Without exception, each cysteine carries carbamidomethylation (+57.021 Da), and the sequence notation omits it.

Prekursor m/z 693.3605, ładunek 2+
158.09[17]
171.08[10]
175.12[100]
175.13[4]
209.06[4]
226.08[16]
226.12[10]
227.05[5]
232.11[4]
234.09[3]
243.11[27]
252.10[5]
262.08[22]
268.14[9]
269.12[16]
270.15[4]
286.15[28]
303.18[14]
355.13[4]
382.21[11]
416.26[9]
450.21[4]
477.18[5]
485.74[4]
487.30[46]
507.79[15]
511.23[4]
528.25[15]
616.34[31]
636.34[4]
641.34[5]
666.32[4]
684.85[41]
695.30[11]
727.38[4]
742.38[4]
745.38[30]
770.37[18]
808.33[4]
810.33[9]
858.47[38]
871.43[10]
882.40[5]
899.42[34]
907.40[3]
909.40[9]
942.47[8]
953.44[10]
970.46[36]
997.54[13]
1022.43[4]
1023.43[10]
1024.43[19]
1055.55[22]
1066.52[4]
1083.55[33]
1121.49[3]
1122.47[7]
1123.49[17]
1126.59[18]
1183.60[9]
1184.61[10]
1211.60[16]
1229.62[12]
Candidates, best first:
* NQERLEEALQR, probability 99%
Modifications: none | Elemental formula: C56H96N20O21 | Monoisotopic mass: 1384.7059 Da | Error: +0.4 ppm | Share of listed intensity explained: 76% | Backbone bonds with an ion: 10 of 10 | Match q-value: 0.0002 | Protein match: Laminin subunit alpha-5 (LAMA5, O15230) | Stretches of unproven order: none
Ions assigned:
y1-NH3 158.09
y1 175.12
b2-NH3 226.08
b2 243.11
y2-NH3 286.15
y2 303.18
b3-NH3 355.13
y3 416.26
b7 2+ 450.21
b8 2+ 485.74
y4 487.30
y8 2+ 507.79
b4-NH3 511.23
b4 528.25
y5 616.34
y10 2+ 636.34
b5 641.34
parent-NH3 2+ 684.85
y6-H2O 727.38
a6 742.38
y6 745.38
b6 770.37
y7 858.47
a7 871.43
b7-NH3 882.40
b7 899.42
a8 942.47
b8-NH3 953.44
b8 970.46
y8-NH3 997.54
a9 1055.55
b9-NH3 1066.52
b9 1083.55
y9-NH3 1126.59
a10 1183.60
a10 M+1 1184.61
b10 1211.60
Looks chimeric with: TCVDVDECATGR, 2+, precursor 691.79. Ions: b2 262.08, y7 808.33, y8 907.40, y9 1022.43, y10 1121.49

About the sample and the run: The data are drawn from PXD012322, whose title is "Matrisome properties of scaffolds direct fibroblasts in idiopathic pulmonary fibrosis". Taxon: Homo sapiens. Sample details: clinical group: healthy. The protease here was trypsin. Instrument: Q Exactive; fragmentation: HCD.